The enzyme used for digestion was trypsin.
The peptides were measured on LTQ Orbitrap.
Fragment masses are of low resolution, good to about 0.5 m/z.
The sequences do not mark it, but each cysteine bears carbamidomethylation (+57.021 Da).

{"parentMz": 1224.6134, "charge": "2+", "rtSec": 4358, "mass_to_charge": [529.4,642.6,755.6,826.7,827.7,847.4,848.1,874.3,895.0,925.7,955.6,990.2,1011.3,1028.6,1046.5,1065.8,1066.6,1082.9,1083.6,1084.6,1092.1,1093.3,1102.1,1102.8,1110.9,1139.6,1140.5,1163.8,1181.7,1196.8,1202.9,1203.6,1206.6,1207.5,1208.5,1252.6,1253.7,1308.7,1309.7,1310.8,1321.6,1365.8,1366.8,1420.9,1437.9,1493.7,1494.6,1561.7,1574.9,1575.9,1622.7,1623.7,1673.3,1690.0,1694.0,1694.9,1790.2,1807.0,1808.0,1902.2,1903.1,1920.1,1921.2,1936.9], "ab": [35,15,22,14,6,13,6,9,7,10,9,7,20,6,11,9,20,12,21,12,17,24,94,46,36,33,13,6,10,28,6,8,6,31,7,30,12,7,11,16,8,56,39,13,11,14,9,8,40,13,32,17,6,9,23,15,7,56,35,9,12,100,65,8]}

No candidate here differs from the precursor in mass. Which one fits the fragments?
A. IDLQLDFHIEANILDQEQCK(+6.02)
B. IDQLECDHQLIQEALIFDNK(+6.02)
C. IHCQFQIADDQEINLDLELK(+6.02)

Best fit: B
Per candidate, the matched b and y ions number 2 for A, 26 for B and 2 for C.

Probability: 99%
Identified fragments: 1920.1 [b16], 1921.2 [b16 isotope], 1365.8 [b11], 1807.0 [b15], 1574.9 [y13], 1366.8 [b11 isotope], 1110.9 [y18++], 529.4 [y4], 1808.0 [b15 isotope], 1139.6 [b9], 1252.6 [b10], 1196.8 [y10], 1694.0 [b14], 755.6 [y6], 1083.6 [y9], 1066.6 [y9-NH3], 642.6 [y5], 1694.9 [b14 isotope], 826.7 [y7], 1575.9 [y13 isotope], 1420.9 [y12-NH3], 1140.5 [b9 isotope], 1084.6 [y9 isotope], 1253.7 [b10 isotope], 1903.1 [b16-NH3], 1437.9 [y12], 1309.7 [y11], 925.7 [y15++], 1690.0 [y14], 955.6 [y8], 1902.2 [b16-H2O], 1790.2 [b15-NH3], 990.2 [y16++], 895.0 [b15-H2O++], 827.7 [y7 isotope]